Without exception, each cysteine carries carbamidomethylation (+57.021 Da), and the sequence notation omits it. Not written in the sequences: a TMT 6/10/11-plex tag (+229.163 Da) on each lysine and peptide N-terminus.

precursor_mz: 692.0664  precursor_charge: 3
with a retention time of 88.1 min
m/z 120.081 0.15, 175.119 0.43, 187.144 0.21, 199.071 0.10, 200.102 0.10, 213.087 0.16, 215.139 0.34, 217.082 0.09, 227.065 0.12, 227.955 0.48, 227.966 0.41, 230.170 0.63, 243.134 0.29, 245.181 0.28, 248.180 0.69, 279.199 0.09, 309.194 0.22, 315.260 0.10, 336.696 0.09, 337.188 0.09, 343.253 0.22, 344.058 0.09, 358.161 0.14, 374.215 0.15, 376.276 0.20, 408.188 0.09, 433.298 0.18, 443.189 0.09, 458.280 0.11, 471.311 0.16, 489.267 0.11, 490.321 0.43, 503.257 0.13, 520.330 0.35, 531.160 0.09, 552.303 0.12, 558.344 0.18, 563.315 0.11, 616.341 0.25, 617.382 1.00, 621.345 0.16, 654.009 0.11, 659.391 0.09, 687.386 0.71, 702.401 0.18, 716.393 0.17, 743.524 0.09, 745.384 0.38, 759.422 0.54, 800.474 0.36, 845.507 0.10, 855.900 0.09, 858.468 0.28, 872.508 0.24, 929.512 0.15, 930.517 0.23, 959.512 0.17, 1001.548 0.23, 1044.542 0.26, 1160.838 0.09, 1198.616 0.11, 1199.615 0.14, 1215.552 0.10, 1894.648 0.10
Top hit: LFPDGIETIELPSGK [99%]
Elemental formula: C90[13C]8H158N18[15N]2O28
Mass error: +0.5 ppm
Backbone bonds with an ion: 10 of 14
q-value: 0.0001
Precursor neutral mass: 2073.177 Da
Stretches of unproven order: P3-D4, T8-L11
Fragment annotation:
m/z 120.081 0.15 "imm F", 175.119 0.43 "unassigned", 187.144 0.21 "unassigned", 199.071 0.10 "unassigned", 200.102 0.10 "unassigned", 213.087 0.16 "unassigned", 215.139 0.34 "unassigned", 217.082 0.09 "unassigned", 227.065 0.12 "unassigned", 227.955 0.48 "unassigned", 227.966 0.41 "unassigned", 230.170 0.63 "intact tag", 243.134 0.29 "unassigned", 245.181 0.28 "unassigned", 248.180 0.69 "unassigned", 279.199 0.09 "unassigned", 309.194 0.22 "y4++", 315.260 0.10 "a1", 336.696 0.09 "unassigned", 337.188 0.09 "unassigned", 343.253 0.22 "b1", 344.058 0.09 "unassigned", 358.161 0.14 "unassigned", 374.215 0.15 "unassigned", 376.276 0.20 "y1", 408.188 0.09 "unassigned", 433.298 0.18 "y2", 443.189 0.09 "unassigned", 458.280 0.11 "unassigned", 471.311 0.16 "unassigned", 489.267 0.11 "unassigned", 490.321 0.43 "b2", 503.257 0.13 "unassigned", 520.330 0.35 "y3", 531.160 0.09 "unassigned", 552.303 0.12 "unassigned", 558.344 0.18 "unassigned", 563.315 0.11 "unassigned", 616.341 0.25 "unassigned", 617.382 1.00 "y4", 621.345 0.16 "unassigned", 654.009 0.11 "unassigned", 659.391 0.09 "unassigned", 687.386 0.71 "unassigned", 702.401 0.18 "b4", 716.393 0.17 "unassigned", 743.524 0.09 "unassigned", 745.384 0.38 "unassigned", 759.422 0.54 "b5", 800.474 0.36 "unassigned", 845.507 0.10 "unassigned", 855.900 0.09 "unassigned", 858.468 0.28 "unassigned", 872.508 0.24 "b6", 929.512 0.15 "unassigned", 930.517 0.23 "unassigned", 959.512 0.17 "unassigned", 1001.548 0.23 "b7", 1044.542 0.26 "unassigned", 1160.838 0.09 "unassigned", 1198.616 0.11 "unassigned", 1199.615 0.14 "unassigned", 1215.552 0.10 "unassigned", 1894.648 0.10 "unassigned"

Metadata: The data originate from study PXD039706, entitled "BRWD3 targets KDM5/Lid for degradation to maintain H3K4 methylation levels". The material is from Drosophila melanogaster. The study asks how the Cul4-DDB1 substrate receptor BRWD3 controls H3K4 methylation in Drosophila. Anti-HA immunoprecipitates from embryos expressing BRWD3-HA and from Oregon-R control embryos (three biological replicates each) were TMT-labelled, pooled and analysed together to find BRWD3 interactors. The digestion used trypsin. The mass spectrometer used was Orbitrap Fusion, with HCD as the fragmentation method.